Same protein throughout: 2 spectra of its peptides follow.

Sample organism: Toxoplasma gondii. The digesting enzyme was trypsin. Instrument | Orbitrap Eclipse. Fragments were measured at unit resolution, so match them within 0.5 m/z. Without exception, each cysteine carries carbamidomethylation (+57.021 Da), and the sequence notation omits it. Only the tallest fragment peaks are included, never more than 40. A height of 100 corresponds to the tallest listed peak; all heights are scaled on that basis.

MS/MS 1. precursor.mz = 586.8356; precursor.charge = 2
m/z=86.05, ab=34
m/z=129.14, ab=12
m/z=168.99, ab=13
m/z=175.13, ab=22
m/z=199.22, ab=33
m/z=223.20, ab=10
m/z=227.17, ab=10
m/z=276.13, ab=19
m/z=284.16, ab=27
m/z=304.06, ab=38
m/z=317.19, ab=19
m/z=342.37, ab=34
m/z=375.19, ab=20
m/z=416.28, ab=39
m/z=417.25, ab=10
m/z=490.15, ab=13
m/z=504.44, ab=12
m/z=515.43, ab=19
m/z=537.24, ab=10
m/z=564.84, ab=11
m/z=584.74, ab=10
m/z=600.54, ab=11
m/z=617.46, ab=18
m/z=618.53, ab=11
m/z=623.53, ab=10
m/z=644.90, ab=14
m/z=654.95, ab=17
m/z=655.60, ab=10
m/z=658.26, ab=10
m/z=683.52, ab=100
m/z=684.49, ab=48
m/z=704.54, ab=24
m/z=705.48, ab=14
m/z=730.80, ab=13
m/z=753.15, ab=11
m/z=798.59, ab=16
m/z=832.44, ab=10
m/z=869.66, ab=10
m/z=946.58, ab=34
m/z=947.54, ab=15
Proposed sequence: LLNQSLELSR (high)
Annotated peaks:
175.13 → y1+
199.22 → a2+
227.17 → b2+
375.19 → y3+
504.44 → y4+
617.46 → y5+
704.54 → y6+
705.48 → y6+ isotope
798.59 → b7+
832.44 → y7+
946.58 → y8+
947.54 → y8+ isotope

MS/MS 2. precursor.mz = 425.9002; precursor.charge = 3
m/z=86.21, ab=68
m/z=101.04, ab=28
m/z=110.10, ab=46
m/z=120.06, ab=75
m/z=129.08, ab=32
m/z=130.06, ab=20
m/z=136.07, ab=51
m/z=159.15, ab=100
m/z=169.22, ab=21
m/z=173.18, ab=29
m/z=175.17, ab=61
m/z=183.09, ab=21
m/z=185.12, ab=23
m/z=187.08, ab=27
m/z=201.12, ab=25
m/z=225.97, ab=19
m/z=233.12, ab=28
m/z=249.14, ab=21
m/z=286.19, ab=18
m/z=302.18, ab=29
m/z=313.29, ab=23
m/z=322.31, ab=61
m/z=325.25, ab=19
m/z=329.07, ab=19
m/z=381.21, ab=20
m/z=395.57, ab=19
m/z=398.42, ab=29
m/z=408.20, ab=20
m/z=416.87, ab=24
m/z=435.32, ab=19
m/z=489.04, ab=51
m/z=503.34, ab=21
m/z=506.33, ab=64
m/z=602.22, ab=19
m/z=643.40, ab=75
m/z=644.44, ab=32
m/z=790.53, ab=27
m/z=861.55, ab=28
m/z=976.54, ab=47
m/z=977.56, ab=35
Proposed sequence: LSVDAFHAFIR (high)
Annotated peaks:
86.21 → imm. L/I
110.10 → imm. H
120.06 → imm. F
173.18 → a2+
175.17 → y1+
183.09 → b2-H2O+
201.12 → b2+
322.31 → y5++
395.57 → y6++
435.32 → y3+
489.04 → y8++
506.33 → y4+
643.40 → y5+
644.44 → y5+ isotope
790.53 → y6+
861.55 → y7+
976.54 → y8+
977.56 → y8+ isotope

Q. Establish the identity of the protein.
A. EF hand domain-containing protein (TGME49_216620, A0A125YJZ8).